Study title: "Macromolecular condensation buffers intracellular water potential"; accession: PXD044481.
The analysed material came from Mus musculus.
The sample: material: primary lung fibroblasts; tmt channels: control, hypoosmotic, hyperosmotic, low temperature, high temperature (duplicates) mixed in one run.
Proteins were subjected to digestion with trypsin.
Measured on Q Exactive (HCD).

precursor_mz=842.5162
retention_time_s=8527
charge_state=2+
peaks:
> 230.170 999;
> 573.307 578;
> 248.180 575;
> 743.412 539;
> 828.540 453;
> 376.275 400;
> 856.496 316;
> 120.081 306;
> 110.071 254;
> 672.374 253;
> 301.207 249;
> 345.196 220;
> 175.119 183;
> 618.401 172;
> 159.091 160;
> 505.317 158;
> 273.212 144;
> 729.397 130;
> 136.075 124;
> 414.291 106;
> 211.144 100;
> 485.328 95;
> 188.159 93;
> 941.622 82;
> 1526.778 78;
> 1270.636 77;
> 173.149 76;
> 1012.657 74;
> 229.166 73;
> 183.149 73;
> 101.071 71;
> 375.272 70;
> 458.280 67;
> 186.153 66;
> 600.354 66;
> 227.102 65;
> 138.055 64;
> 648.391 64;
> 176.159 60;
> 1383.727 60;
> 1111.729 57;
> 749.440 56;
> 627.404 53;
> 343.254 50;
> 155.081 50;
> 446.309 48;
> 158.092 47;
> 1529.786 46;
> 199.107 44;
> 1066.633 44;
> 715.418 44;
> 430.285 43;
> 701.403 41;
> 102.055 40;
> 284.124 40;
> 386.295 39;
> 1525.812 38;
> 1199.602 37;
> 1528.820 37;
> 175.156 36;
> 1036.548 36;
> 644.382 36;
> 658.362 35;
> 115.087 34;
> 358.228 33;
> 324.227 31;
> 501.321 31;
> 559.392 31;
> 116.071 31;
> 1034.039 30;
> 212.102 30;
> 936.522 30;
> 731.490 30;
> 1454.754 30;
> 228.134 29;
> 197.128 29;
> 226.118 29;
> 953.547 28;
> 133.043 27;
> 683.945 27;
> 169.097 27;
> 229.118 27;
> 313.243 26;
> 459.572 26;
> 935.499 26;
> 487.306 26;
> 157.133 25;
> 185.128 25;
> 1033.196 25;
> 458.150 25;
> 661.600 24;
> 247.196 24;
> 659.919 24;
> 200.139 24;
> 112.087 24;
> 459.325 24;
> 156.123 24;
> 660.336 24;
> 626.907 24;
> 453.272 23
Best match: (tmt)-DLDVALPIIEK(tmt), probability 0.99
PTMs: a TMT 6/10/11-plex tag on the N-terminus and a TMT 6/10/11-plex tag on K11
Molecular formula: C72[13C]8H136N14[15N]2O22
Theoretical neutral mass: 1683.0224 Da
Mass error: -2.7 ppm
Intensity explained: 48%
Backbone bonds with an ion: 10 of 10
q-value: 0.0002
Protein: Putative deoxyribonuclease TATDN3 (Tatdn3, Q3U1C6)
Residues: 84-94
Observed mass: 1683.018 Da
Residues the ladder does not order: none
Peak identities:
Imm-E 102.06
cleaved tag 230.17
int LPI 324.23
b1 345.20
y1 376.28
a2 430.29
int PIIE 453.27
b2 458.28
y2-H2O 487.31
y2 505.32
b3 573.31
y3 618.40
a4 644.38
b4 672.37
a5 715.42
y4 731.49
b5 743.41
y5 828.54
b6 856.50
y6 941.62
b7 953.55
y7 1012.66
b8 1066.63
y8 1111.73